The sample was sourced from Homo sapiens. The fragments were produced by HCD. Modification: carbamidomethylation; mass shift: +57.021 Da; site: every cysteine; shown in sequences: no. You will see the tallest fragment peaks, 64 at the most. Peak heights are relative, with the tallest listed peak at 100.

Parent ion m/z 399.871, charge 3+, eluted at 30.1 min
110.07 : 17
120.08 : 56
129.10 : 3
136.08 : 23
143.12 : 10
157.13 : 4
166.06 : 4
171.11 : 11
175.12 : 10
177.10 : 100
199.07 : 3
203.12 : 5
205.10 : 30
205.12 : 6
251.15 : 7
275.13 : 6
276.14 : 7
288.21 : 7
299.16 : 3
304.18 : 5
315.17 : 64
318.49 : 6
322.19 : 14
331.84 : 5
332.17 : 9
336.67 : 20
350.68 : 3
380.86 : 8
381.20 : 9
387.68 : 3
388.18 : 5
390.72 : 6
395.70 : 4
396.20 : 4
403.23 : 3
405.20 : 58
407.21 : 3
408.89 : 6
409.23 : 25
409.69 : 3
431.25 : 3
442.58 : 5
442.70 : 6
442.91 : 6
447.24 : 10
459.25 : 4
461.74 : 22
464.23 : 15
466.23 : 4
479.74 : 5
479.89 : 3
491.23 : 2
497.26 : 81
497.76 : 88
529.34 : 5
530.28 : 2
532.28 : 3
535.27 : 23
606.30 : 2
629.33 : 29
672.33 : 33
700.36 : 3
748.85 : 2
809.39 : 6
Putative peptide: GFAIHHAGMTR (99%)
Calculated mass: 1196.5873 Da
Protein's organism: Homo sapiens
Precursor neutral mass: 1196.591 Da
Peaks accounted for: 110.07 H immonium; 120.08 F immonium; 175.12 y1; 177.10 a2; 205.10 b2; 251.15 int. IH; 275.13 int. HH; 276.14 b3; 322.19 int. AIH; 331.84 y9^3; 332.17 b6^2; 336.67 y6^2; 380.86 y10^3; 381.20 y10^3 isotope; 396.20 b8^2; 405.20 y7^2; 407.21 y3; 459.25 int. AIHH; 461.74 y8^2; 464.23 y4; 497.26 y9^2; 497.76 y9^2 isotope; 535.27 y5; 672.33 y6; 809.39 y7